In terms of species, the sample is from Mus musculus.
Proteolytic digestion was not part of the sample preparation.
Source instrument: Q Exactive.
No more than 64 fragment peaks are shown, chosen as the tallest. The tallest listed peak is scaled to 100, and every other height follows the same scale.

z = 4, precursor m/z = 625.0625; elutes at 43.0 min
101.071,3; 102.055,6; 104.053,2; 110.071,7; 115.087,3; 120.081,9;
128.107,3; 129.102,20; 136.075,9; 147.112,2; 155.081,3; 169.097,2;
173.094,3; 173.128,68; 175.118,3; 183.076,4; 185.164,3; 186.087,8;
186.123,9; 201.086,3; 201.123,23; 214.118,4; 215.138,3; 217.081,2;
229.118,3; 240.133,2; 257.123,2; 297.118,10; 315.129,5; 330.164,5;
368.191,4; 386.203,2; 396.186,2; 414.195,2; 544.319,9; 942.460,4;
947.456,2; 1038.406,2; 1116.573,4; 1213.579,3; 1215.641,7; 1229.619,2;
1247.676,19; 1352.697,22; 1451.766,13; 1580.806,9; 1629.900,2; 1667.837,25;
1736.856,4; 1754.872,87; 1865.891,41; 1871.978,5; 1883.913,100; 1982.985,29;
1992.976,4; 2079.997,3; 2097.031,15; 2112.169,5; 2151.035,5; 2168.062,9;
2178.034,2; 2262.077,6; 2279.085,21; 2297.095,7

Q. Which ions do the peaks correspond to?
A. y1 (175.118); y4 (544.319); y9 (1116.573); y10 (1215.641); y11 (1352.697); y12 (1451.766); y13 (1580.806); y14 (1667.837); y15 (1754.872); y16 (1883.913); y16^2 (942.460); y17 (1982.985); y18 (2097.031); y19 (2168.062); y20 (2297.095); b2 (201.123); b3 (330.164); y15-18 (1736.856); y16-18 (1865.891); y18-17 (2079.997); y19-17 (2151.035); y20-18 (2279.085); b20-17 (2178.034); a2 (173.128); EA-18 internal (183.076); AN internal (186.087); NV-28 internal (186.123); EA internal (201.086); NV internal (214.118); ES internal (217.081); VE internal (229.118); EAN-18 internal (297.118); EAN internal (315.129); EANV internal (414.195); Q immonium (101.071); E immonium (102.055); H immonium (110.071)

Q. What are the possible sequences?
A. SIEANVESSEVHVERATDQLQR (0.99)

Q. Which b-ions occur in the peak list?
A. b2 and b3.

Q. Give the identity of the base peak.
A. m/z 1883.913 is y16: the last 16 residues (ESSEVHVERATDQLQR), charge 1+.